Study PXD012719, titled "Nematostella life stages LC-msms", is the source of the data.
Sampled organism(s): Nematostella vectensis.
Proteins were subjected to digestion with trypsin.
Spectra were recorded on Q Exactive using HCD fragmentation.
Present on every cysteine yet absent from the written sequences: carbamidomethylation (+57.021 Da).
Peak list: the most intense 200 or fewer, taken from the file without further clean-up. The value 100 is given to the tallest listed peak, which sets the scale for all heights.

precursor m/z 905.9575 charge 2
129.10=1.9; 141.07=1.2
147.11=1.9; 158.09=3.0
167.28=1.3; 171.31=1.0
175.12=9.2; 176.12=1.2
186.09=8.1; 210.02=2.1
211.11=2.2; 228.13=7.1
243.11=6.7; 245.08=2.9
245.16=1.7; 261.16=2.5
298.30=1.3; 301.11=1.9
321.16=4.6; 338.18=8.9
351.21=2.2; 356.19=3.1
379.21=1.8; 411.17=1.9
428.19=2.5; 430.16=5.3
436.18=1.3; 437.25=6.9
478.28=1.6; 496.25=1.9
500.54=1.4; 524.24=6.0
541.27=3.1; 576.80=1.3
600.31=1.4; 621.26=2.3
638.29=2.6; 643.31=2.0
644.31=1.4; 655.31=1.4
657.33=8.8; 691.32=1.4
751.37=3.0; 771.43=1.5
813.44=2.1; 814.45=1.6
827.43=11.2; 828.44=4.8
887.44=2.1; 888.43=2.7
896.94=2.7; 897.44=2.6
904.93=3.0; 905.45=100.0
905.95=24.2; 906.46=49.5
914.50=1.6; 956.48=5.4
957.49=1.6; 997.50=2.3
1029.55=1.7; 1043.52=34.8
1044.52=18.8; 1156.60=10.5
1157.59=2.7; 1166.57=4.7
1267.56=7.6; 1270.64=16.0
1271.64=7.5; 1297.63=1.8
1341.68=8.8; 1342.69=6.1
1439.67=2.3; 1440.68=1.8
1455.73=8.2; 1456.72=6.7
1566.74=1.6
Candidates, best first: {"LNQNANISEGLGYVYR": 0.99}
PTMs: none | Elemental formula: C79H123N23O26 | Explained intensity: 45% | Cleavages seen: 13 of 15 | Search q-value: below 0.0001 | Protein's organism: Nematostella vectensis | Precursor neutral mass: 1809.900 Da | Order taken from the database: L1-N2, G10-L11
Marked peaks: 1043.52 [y9] | 1044.52 [y9 13C] | 1270.64 [y11] | 827.43 [y7] | 1156.60 [y10] | 175.12 [y1] | 338.18 [y2] | 657.33 [y5] | 1341.68 [y12] | 1455.73 [y13] | 186.09 [internal-NA] | 1271.64 [y11 13C] | 228.13 [b2] | 437.25 [y3] | 243.11 [internal-NQ] | 524.24 [b5-NH3] | 956.48 [y8] | 828.44 [y7 13C] | 321.16 [y2-NH3] | 541.27 [b5] | 356.19 [b3] | 751.37 [b7-NH3] | 158.09 [y1-NH3] | 896.94 [precursor-H2O++] | 638.29 [b6-NH3] | 897.44 [precursor-H2O++ 13C] | 428.19 [internal-NQNA] | 211.11 [b2-NH3] | 957.49 [y8 13C] | 1566.74 [y14-NH3] | 600.31 [y4] | 655.31 [b6] | 176.12 [y1 13C]